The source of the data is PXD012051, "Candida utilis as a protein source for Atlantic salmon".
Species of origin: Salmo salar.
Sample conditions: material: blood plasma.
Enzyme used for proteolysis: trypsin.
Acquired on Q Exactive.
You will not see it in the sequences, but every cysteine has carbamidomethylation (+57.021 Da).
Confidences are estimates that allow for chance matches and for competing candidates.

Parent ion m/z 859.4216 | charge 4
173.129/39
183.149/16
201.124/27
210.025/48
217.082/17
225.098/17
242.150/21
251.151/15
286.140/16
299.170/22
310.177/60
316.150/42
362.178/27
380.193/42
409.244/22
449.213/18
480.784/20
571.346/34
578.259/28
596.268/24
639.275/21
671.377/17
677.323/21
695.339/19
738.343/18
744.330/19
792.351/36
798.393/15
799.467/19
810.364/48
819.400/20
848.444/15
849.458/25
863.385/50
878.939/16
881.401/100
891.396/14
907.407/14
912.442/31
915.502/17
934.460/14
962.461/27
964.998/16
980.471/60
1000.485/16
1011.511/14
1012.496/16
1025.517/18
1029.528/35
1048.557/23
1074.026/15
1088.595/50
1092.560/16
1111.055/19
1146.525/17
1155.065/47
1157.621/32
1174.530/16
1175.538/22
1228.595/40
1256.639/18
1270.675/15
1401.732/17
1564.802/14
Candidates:
1. ELHSEVDAVFSYENHLYMIKDDKVYVYK, probability 0.99
Modified residues: none | Precursor mass error: +0.9 ppm | Bond coverage: 15 of 27 | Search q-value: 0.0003 | Measured neutral mass: 3433.657 Da | Order not shown by the fragments: E1-H3, S4-E5, F10-S11, Y12-E13, N14-L16, Y17-I19, V24-Y25, Y27-K28
Peak assignments:
| m/z | ion |
|---|---|
| 881.401 | b8 |
| 980.471 | b9 |
| 310.177 | y2 |
| 863.385 | b8-18 |
| 810.364 | b7 |
| 316.150 | internal-SEV |
| 380.193 | b3 |
| 792.351 | b7-18 |
| 1029.528 | y8 |
| 1157.621 | y9 |
| 578.259 | b5-18 |
| 962.461 | b9-18 |
| 596.268 | b5 |
| 409.244 | y3 |
| 677.323 | b6-18 |
| 1111.055 | y17(2+) |
| 799.467 | y6 |
| 695.339 | b6 |
| 449.213 | b4-18 |
| 671.377 | y5 |
| 225.098 | internal-HS |
| 217.082 | internal-SE |
| 964.998 | y15(2+) |
| 286.140 | internal-VDA |
| 1012.496 | y8-17 |
| 251.151 | internal-LH |
| 1564.802 | y12 |
| 1011.511 | y8-18 |